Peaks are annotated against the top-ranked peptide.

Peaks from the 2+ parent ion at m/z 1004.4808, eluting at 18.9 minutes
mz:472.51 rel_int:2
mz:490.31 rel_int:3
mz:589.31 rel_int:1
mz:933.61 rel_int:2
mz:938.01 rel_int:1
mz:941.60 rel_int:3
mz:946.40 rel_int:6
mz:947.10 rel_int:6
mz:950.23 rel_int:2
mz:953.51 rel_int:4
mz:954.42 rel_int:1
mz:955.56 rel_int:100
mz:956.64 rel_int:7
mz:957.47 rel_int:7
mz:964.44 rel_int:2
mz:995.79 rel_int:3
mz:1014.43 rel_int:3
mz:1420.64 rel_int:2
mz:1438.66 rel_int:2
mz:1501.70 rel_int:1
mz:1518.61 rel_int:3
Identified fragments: 490.31 y3 +GGK(tmt), 953.51 y7, 589.31 b3 +(tmt)-TEE, 1518.61 b10, 1420.64 b10-98, 1501.70 b10-17, 955.56 precursor-98(2+), 954.42 y7 isotope
ID: (tmt)-TEEERT(ph)PNHDGGK(tmt) (0.75) or (tmt)-T(ph)EEERTPNHDGGK(tmt) (0.15)
Too few site-determining ions to place the modification firmly.
Protein: Neural cell adhesion molecule 1 (Ncam1, P13595) | Location: 783-795 | Protein's organism: Mus musculus | Measured neutral mass: 2006.947 Da

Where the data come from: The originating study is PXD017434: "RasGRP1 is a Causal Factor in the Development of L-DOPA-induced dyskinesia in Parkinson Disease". Sample organism: Mus musculus. Experimental condition: material: striatum; treatment: L-DOPA; extract: phosphopeptide enrichment (Fe-NTA). enzyme=trypsin. Fragmentation: CID; instrument: Orbitrap Fusion. MS2 resolution: low (0.5 m/z tolerance).